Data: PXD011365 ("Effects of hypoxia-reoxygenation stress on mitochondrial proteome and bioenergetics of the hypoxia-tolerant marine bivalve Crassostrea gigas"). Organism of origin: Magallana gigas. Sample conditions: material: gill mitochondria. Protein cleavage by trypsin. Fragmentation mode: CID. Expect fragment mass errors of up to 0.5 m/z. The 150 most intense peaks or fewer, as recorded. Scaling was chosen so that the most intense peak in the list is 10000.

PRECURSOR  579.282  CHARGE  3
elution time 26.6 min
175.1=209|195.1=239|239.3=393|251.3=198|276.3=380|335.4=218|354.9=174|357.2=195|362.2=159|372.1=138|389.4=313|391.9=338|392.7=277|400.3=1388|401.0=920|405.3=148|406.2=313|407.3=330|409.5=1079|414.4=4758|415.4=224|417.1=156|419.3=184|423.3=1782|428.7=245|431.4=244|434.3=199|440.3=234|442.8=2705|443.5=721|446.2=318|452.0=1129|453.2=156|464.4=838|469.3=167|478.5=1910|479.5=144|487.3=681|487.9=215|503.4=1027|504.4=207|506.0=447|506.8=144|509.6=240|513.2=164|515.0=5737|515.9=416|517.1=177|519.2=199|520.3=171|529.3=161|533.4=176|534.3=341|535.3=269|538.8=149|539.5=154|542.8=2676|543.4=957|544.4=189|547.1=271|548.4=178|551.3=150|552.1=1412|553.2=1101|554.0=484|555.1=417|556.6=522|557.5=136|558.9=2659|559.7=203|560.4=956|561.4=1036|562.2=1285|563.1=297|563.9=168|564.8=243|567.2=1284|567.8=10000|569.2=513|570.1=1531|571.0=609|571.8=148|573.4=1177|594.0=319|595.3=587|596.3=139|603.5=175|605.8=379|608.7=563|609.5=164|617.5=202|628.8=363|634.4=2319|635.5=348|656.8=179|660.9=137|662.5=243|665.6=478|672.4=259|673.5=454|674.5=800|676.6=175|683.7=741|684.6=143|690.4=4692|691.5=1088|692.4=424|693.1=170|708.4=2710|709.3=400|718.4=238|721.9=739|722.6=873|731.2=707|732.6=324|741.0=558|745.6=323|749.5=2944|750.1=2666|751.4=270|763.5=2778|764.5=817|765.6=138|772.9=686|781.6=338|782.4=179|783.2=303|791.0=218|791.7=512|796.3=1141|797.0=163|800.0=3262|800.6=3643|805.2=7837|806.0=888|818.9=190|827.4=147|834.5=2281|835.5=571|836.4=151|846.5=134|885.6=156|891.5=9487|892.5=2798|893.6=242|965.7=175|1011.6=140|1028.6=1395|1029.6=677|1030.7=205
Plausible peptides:
1) HTNQNLHGAEMNITR (99%)
Formula: C70H114N26O24S | Bonds covered: 12 of 14 | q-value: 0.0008
Explained peaks: 175.1 y1, 276.3 y2, 503.4 y4, 634.4 y5, 763.5 y6, 834.5 y7, 891.5 y8, 1028.6 y9, 515.0 y9(2+), 749.5 y13(2+), 800.0 y14(2+), 595.3 b5, 708.4 b6, 423.3 b7(2+), 452.0 b8(2+), 552.1 b10(2+), 674.5 b12(2+), 690.4 b6-18, 414.4 b7-18(2+), 442.8 b8-18(2+), 478.5 b9-18(2+), 542.8 b10-18(2+), 573.4 precursor-18(3+), 504.4 y4 isotope, 596.3 b5 isotope, 635.5 y5 isotope, 691.5 b6-18 isotope, 709.3 b6 isotope, 764.5 y6 isotope, 835.5 y7 isotope, 892.5 y8 isotope, 1029.6 y9 isotope